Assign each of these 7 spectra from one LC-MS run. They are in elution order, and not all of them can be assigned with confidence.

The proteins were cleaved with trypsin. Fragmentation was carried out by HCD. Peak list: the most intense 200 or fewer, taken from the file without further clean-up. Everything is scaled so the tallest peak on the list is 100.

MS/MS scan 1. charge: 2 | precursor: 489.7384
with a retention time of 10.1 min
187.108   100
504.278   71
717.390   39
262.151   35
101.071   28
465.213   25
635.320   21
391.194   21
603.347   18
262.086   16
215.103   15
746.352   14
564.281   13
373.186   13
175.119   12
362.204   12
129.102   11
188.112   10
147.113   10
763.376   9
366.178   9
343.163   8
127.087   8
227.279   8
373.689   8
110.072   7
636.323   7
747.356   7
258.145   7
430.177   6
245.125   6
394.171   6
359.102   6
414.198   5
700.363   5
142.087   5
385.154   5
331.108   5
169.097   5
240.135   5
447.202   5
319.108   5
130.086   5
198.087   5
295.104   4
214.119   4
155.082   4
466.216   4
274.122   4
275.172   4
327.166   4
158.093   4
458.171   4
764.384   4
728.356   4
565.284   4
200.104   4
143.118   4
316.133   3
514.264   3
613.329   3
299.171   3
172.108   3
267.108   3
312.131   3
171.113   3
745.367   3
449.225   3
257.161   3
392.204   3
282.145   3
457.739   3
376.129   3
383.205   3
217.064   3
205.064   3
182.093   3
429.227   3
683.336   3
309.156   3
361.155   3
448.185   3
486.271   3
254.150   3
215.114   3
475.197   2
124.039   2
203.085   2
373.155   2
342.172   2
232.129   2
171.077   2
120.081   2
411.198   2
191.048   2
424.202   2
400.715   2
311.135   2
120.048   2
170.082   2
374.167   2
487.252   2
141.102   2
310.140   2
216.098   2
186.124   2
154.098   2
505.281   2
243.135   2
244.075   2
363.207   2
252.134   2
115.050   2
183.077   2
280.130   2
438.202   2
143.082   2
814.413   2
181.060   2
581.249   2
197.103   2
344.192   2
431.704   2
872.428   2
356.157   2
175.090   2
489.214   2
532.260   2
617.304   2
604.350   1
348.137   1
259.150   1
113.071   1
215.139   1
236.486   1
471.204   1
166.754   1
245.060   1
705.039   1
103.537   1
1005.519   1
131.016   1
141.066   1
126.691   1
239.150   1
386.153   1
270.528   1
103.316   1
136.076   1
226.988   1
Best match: GGM(ox)NVLESR 99%
Calculated monoisotopic mass: 977.4600 Da; Mass error: +2.3 ppm; Cleavages seen: 7 of 8
Annotated peaks: {"115.050": "b2", "158.093": "y1-NH3", "175.119": "y1", "198.087": "b3-CH4SO", "244.075": "b3-H2O", "245.125": "y2-NH3", "262.086": "b3", "262.151": "y2", "312.131": "b4-CH4SO", "319.108": "internal GM(ox)N", "348.137": "a4", "359.102": "b4-NH3", "361.155": "internal M(ox)NV", "373.186": "y3-H2O", "374.167": "y3-NH3", "376.129": "b4", "391.194": "y3", "411.198": "b5-CH4SO", "424.202": "y7-NH3++", "447.202": "a5", "457.739": "prec-CH4SO++", "458.171": "b5-NH3", "475.197": "b5", "486.271": "y4-H2O", "487.252": "y4-NH3", "504.278": "y4", "505.281": "y4 M+1", "603.347": "y5", "604.350": "y5 M+1", "700.363": "y6-NH3", "717.390": "y6"}

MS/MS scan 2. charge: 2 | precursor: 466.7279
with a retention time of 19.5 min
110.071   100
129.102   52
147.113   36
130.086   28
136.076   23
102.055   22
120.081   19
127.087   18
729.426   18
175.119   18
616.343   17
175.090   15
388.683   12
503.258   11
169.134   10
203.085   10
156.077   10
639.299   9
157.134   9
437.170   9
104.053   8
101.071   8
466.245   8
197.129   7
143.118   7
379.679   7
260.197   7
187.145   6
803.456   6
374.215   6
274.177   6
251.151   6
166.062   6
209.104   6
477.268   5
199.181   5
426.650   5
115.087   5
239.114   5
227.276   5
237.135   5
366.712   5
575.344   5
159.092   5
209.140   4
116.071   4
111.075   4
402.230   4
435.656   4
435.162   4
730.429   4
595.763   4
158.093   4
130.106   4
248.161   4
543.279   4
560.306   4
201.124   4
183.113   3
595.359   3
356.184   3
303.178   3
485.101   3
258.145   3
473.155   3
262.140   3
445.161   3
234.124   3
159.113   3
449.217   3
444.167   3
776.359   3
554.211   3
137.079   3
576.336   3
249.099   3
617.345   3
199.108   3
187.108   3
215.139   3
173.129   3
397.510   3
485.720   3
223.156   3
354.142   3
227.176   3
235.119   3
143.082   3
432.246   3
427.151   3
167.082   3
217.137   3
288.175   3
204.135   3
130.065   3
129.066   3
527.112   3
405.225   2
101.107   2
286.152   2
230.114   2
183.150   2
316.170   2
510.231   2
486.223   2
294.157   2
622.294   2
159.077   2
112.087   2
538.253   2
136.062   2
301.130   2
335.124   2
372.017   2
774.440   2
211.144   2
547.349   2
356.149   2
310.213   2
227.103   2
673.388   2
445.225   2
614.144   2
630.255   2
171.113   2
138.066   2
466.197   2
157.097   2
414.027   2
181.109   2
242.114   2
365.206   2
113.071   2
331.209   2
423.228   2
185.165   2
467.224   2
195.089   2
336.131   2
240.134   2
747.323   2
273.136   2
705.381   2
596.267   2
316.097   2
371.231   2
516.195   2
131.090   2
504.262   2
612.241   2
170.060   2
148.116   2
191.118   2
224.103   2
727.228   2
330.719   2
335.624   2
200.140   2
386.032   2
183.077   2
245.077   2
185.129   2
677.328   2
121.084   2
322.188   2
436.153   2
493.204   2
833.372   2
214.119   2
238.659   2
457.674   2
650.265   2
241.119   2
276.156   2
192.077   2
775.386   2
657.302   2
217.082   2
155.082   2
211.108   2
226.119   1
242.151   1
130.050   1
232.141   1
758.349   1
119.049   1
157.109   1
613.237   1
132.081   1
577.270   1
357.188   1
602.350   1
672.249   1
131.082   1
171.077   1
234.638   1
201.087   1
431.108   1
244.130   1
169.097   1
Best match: (carb)-IHTDFEK 90%
Calculated monoisotopic mass: 931.4399 Da; Mass error: +1.4 ppm; Cleavages seen: 6 of 6
Annotated peaks: {"101.107": "imm(K)", "102.055": "imm(E)", "110.071": "imm(H)", "111.075": "imm(H) M+1", "120.081": "imm(F)", "121.084": "imm(F) M+1", "129.102": "a1", "130.086": "y1-NH3", "131.090": "y1-NH3 M+1", "147.113": "y1", "148.116": "y1 M+1", "157.097": "b1", "258.145": "y2-H2O", "276.156": "y2", "294.157": "b2", "336.131": "internal HTD-H2O", "354.142": "internal HTD", "379.679": "y6-H2O++", "388.683": "y6++", "423.228": "y3", "510.231": "b4", "538.253": "y4", "639.299": "y5", "657.302": "b5", "758.349": "y6-H2O", "776.359": "y6"}

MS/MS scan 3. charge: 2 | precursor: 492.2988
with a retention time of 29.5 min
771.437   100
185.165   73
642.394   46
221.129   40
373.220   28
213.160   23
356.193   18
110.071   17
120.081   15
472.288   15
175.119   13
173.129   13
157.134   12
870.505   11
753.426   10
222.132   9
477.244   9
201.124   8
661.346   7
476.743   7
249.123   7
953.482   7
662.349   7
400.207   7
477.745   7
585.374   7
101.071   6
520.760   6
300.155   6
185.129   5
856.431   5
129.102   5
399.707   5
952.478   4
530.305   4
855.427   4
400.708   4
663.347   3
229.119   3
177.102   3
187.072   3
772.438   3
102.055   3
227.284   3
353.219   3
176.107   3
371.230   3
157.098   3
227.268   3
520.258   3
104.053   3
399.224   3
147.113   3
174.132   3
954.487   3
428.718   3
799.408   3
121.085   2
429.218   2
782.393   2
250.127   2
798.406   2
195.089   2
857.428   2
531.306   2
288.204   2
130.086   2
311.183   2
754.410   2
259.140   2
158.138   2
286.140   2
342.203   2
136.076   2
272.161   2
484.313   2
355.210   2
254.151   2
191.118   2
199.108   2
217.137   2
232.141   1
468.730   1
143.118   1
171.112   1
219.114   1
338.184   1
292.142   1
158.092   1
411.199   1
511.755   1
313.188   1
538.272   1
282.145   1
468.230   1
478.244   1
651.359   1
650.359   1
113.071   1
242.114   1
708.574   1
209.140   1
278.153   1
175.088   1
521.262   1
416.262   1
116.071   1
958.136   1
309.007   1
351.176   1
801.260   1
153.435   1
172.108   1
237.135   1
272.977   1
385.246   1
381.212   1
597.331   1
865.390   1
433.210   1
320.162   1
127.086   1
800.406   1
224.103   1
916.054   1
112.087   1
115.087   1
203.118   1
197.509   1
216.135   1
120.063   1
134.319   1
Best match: LVEGLVPTR 99%
Calculated monoisotopic mass: 982.5811 Da; Mass error: +1.9 ppm; Cleavages seen: 7 of 8
Annotated peaks: {"102.055": "imm(E)", "112.087": "imm(R-NH3)", "143.118": "internal GL-CO", "158.092": "y1-NH3", "171.112": "internal GL", "175.119": "y1", "185.165": "a2", "187.072": "internal EG", "199.108": "internal PT", "201.124": "internal VE-CO", "213.160": "b2", "229.119": "internal VE", "259.140": "y2-NH3", "282.145": "internal EGL-H2O", "286.140": "internal VEG", "300.155": "internal EGL", "313.188": "y6-NH3++", "342.203": "b3", "355.210": "y3-H2O", "356.193": "y3-NH3", "371.230": "a4", "373.220": "y3", "381.212": "b4-H2O", "399.224": "b4", "472.288": "y4", "585.374": "y5", "642.394": "y6", "753.426": "y7-H2O", "754.410": "y7-NH3", "771.437": "y7", "772.438": "y7 M+1", "870.505": "y8"}

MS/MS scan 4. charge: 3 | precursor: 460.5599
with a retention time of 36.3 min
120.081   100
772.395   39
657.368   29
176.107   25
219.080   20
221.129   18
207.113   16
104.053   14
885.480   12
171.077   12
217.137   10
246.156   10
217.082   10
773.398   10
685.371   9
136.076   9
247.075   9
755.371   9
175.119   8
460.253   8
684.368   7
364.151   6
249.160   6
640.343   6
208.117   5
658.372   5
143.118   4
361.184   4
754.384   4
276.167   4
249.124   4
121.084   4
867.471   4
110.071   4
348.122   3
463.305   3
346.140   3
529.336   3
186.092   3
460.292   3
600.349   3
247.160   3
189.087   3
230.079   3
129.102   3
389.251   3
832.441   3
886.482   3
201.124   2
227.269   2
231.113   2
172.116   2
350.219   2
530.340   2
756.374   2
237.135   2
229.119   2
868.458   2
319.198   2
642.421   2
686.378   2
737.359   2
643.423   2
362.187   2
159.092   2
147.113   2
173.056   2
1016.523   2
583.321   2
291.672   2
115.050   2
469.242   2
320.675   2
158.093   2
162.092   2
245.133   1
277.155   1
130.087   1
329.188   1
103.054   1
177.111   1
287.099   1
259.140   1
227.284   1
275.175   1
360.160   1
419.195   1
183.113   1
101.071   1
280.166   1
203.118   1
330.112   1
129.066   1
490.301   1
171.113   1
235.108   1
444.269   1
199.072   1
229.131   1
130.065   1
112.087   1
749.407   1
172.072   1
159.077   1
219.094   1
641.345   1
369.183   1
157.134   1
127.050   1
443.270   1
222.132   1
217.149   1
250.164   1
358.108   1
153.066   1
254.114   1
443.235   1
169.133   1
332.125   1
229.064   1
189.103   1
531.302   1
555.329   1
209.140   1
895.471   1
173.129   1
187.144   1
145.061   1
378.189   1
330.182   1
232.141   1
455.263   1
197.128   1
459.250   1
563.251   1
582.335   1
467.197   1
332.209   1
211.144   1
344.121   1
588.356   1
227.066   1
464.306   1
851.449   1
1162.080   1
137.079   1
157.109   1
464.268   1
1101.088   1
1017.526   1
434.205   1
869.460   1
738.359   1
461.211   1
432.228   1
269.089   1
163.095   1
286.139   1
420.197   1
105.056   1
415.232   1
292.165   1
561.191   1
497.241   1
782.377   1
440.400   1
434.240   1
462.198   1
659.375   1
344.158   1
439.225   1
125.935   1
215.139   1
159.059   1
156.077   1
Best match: FTDMIDGQT(-h2o)ITR 70%
Annotated peaks: {"101.071": "imm(Q)", "104.053": "imm(M)", "105.056": "imm(M) M+1", "112.087": "imm(R-NH3)", "120.081": "imm(F)", "121.084": "imm(F) M+1", "145.061": "internal DG-CO", "157.109": "y1-H2O", "158.093": "y1-NH3", "169.133": "internal T(-h2o)I-CO", "173.056": "internal DG", "175.119": "y1", "187.144": "internal IT-CO", "189.087": "internal TD-CO", "197.128": "internal T(-h2o)I", "199.072": "internal TD-H2O", "201.124": "internal ID-CO", "215.139": "internal IT", "217.082": "internal TD", "217.137": "internal MI-CO", "219.080": "internal DM-CO", "221.129": "a2", "222.132": "a2 M+1", "229.119": "internal ID", "231.113": "b2-H2O", "245.133": "internal MI", "247.075": "internal DM", "249.124": "b2", "259.140": "y2-NH3", "276.167": "y2", "286.139": "internal IDG", "291.672": "y5-H2O++", "292.165": "y5-NH3++", "320.675": "y6-NH3++", "329.188": "y6++", "330.112": "internal TDM-H2O", "346.140": "b3-H2O", "348.122": "internal TDM", "360.160": "internal DMI", "364.151": "b3", "378.189": "y7-NH3++", "389.251": "y3", "434.240": "y8-H2O++", "455.263": "y4-NH3", "582.335": "y5-H2O", "583.321": "y5-NH3", "600.349": "y5", "640.343": "y6-NH3", "641.345": "y6-NH3 M+1", "657.368": "y6", "658.372": "y6 M+1", "659.375": "y6 M+2", "754.384": "y7-H2O", "755.371": "y7-NH3", "756.374": "y7-NH3 M+1", "772.395": "y7", "773.398": "y7 M+1", "867.471": "y8-H2O", "868.458": "y8-NH3", "869.460": "y8-NH3 M+1", "885.480": "y8", "886.482": "y8 M+1", "1016.523": "y9", "1017.526": "y9 M+1"}

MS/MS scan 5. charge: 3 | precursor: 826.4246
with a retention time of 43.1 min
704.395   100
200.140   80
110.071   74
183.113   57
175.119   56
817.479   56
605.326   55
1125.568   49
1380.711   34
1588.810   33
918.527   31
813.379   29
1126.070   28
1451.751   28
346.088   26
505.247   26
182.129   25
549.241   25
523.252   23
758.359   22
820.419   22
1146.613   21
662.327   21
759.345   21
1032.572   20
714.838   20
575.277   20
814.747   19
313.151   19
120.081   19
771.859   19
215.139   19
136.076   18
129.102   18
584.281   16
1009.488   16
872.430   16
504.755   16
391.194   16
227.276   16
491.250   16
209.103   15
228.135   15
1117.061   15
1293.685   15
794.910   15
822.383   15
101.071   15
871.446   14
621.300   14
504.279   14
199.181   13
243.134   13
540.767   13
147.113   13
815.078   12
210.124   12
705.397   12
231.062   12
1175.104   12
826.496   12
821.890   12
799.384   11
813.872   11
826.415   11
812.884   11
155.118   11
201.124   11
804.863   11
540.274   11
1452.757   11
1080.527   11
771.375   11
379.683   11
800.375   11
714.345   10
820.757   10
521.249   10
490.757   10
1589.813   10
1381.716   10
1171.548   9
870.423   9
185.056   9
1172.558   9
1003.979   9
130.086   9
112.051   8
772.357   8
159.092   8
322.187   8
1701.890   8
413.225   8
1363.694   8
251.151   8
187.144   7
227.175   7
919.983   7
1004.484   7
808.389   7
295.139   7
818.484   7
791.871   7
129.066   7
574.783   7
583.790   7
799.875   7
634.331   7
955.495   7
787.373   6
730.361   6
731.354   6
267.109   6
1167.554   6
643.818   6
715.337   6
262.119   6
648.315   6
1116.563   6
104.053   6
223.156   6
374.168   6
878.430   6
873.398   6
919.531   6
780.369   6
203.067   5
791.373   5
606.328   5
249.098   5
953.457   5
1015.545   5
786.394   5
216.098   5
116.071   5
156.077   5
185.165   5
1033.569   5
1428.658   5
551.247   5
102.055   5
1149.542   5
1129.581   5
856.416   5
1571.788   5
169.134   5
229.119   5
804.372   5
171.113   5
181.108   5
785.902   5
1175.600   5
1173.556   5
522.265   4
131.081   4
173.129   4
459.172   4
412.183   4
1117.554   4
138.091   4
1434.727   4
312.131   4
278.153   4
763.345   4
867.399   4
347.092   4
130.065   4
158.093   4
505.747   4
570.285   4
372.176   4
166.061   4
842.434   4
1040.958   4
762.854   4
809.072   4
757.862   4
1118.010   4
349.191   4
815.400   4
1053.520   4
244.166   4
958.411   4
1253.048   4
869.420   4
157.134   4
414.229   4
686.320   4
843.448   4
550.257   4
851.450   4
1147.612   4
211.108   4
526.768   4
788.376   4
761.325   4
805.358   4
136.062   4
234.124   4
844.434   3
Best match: QVSD(-h2o)GVAHIHASFNNTIVTITDR 55% / QVS(-h2o)DGVAHIHASFNNTIVTITDR 30%
Annotated peaks (best match): {"101.071": "a1", "110.071": "imm(H)", "120.081": "imm(F)", "158.093": "y1-NH3", "171.113": "internal VA", "173.129": "internal VT-CO", "175.119": "y1", "181.108": "internal AH-CO", "183.113": "internal VT-H2O", "185.056": "internal SD(-h2o)", "187.144": "internal TI-CO", "200.140": "a2", "201.124": "internal VT", "209.103": "internal AH", "210.124": "b2-H2O", "211.108": "b2-NH3", "215.139": "internal TI", "216.098": "internal NT", "223.156": "internal HI-CO", "228.135": "b2", "234.124": "internal FN-CO", "251.151": "internal HI", "262.119": "internal FN", "322.187": "internal AHI", "374.168": "y3-NH3", "379.683": "b8-H2O++", "391.194": "y3", "412.183": "b4", "504.279": "y4", "504.755": "b10-H2O++", "505.247": "b10-NH3++", "505.747": "b10-NH3++ M+1", "540.274": "b11-H2O++", "540.767": "b11-NH3++", "551.247": "b6-NH3", "583.790": "b12-H2O++", "584.281": "b12-NH3++", "605.326": "y5", "606.328": "y5 M+1", "621.300": "b7-H2O", "704.395": "y6", "705.397": "y6 M+1", "714.345": "b14-H2O++", "714.838": "b14-NH3++", "715.337": "b14-NH3++ M+1", "758.359": "b8-H2O", "759.345": "b8-NH3", "771.859": "b15-NH3++", "772.357": "b15-NH3++ M+1", "780.369": "b15++", "785.902": "y14-H2O++", "786.394": "y14-NH3++", "794.910": "y14++", "817.479": "y7", "818.484": "y7 M+1", "820.419": "prec-H2O+++", "820.757": "prec-H2O+++ M+1", "821.890": "b16-H2O++", "822.383": "b16-NH3++", "851.450": "y15++", "871.446": "b9-H2O", "872.430": "b9-NH3", "878.430": "b17-H2O++", "918.527": "y8", "919.531": "y8 M+1", "919.983": "y16++", "955.495": "y17++", "1009.488": "b10-NH3", "1015.545": "y9-NH3", "1032.572": "y9", "1033.569": "y9 M+1", "1080.527": "b11-NH3", "1116.563": "y21-H2O++", "1117.061": "y21-NH3++", "1117.554": "y21-NH3++ M+1", "1125.568": "y21++", "1126.070": "y21++ M+1", "1129.581": "y10-NH3", "1146.613": "y10", "1147.612": "y10 M+1", "1167.554": "b12-NH3", "1175.104": "y22++", "1175.600": "y22++ M+1", "1293.685": "y11", "1363.694": "y12-NH3", "1380.711": "y12", "1381.716": "y12 M+1", "1428.658": "b14-NH3", "1434.727": "y13-NH3", "1451.751": "y13", "1452.757": "y13 M+1", "1571.788": "y14-NH3", "1588.810": "y14", "1589.813": "y14 M+1", "1701.890": "y15"}

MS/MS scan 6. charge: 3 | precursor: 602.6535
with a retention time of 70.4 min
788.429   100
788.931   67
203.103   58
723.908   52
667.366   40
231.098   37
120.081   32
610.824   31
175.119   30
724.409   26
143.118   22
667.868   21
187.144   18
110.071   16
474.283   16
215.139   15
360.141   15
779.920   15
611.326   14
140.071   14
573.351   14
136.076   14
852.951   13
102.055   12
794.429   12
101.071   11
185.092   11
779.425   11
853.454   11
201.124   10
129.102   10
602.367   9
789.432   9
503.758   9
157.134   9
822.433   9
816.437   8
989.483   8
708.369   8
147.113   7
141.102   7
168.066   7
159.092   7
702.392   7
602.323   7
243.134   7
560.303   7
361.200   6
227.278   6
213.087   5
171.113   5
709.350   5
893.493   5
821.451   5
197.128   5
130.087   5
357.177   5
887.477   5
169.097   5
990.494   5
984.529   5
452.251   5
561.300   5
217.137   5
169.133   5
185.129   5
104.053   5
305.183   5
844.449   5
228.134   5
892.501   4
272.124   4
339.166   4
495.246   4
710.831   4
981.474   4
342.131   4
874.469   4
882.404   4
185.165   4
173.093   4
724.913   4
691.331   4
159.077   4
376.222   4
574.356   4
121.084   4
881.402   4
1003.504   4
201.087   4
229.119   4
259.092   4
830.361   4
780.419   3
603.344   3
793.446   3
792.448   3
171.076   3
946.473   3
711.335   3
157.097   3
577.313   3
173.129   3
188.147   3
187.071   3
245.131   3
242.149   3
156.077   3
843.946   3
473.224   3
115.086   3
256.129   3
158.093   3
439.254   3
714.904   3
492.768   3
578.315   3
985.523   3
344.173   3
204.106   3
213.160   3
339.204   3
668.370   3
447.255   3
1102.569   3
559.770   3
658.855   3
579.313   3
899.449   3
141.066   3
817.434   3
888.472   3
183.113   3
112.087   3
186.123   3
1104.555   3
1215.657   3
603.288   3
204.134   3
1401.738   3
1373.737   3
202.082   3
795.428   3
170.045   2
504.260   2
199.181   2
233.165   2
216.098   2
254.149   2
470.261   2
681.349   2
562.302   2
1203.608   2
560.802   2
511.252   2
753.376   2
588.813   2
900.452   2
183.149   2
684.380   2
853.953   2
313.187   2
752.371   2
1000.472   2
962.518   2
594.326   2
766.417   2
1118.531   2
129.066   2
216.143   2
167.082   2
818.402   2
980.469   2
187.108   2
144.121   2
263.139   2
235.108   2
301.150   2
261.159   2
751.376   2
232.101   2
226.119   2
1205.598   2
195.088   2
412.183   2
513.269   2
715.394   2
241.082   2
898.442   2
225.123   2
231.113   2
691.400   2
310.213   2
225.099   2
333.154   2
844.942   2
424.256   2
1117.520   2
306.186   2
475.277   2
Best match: unknown

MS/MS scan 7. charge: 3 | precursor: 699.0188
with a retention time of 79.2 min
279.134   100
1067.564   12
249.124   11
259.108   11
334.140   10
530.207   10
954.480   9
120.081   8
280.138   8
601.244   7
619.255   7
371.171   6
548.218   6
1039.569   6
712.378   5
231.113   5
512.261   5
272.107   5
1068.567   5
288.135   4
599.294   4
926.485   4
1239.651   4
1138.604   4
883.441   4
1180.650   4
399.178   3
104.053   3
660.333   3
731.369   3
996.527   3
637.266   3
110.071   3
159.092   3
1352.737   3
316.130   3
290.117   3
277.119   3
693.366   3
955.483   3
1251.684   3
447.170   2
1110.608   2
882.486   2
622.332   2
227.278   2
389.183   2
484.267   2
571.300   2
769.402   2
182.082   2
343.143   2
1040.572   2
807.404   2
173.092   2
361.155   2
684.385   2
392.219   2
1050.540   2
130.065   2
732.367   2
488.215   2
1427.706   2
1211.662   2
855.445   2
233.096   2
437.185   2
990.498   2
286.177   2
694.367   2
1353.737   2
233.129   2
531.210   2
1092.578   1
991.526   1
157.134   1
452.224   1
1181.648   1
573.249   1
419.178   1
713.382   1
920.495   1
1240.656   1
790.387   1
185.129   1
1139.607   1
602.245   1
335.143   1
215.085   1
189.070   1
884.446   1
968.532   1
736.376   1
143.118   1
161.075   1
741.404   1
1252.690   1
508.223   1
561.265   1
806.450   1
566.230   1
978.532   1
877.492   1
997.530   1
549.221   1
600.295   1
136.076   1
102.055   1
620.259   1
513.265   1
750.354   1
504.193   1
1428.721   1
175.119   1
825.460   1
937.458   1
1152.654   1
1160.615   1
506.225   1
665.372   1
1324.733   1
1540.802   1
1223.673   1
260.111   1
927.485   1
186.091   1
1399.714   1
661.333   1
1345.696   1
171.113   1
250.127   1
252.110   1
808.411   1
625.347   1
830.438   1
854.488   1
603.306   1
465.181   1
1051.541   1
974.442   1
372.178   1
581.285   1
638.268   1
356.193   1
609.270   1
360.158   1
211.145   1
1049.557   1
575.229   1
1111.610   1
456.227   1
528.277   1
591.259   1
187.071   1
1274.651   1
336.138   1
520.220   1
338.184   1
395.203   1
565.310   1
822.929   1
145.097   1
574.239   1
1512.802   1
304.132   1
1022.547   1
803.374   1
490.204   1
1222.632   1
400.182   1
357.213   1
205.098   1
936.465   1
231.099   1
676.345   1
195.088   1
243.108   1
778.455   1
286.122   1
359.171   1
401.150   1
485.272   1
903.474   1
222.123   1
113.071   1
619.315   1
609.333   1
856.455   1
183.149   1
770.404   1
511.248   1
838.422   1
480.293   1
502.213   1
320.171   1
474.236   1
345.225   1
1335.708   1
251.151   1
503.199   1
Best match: EFGMTAIANGISLHGGFLPY 90%
Calculated monoisotopic mass: 2094.0244 Da; Mass error: +4.8 ppm; Cleavages seen: 14 of 19
Annotated peaks: {"102.055": "a1", "104.053": "imm(M)", "110.071": "imm(H)", "120.081": "imm(F)", "136.076": "imm(Y)", "143.118": "internal GI-CO", "145.097": "internal TA-CO", "157.134": "internal AI-CO", "161.075": "internal GM-CO", "171.113": "internal GI", "173.092": "internal TA", "182.082": "y1", "183.149": "internal LP-CO", "185.129": "internal AI", "189.070": "internal GM", "195.088": "internal HG", "205.098": "internal FG", "211.145": "internal LP", "215.085": "internal MT-H2O", "233.096": "internal MT", "243.108": "internal ANG", "249.124": "a2", "250.127": "a2 M+1", "251.151": "internal LH", "252.110": "internal HGG", "259.108": "b2-H2O", "260.111": "b2-H2O M+1", "272.107": "internal GMT-H2O", "277.119": "b2", "279.134": "y2", "280.138": "y2 M+1", "286.122": "internal MTA-H2O", "286.177": "internal TAI", "290.117": "internal GMT", "304.132": "internal MTA", "316.130": "b3-H2O", "320.171": "internal SLH-H2O", "334.140": "b3", "335.143": "b3 M+1", "336.138": "internal FGM", "338.184": "internal SLH", "356.193": "internal IANG", "357.213": "internal TAIA", "361.155": "internal GMTA", "392.219": "y3", "395.203": "internal SLHG", "399.178": "internal HGGF", "400.182": "internal HGGF M+1", "437.185": "a4", "447.170": "b4-H2O", "465.181": "b4", "548.218": "b5-H2O", "549.221": "b5-H2O M+1", "566.230": "b5", "609.270": "a6", "619.255": "b6-H2O", "620.259": "b6-H2O M+1", "637.266": "b6", "638.268": "b6 M+1", "750.354": "b7", "790.387": "y7", "803.374": "b8-H2O", "903.474": "y8", "974.442": "b10-H2O", "990.498": "y9", "1160.615": "y11", "1274.651": "y12", "1345.696": "y13"}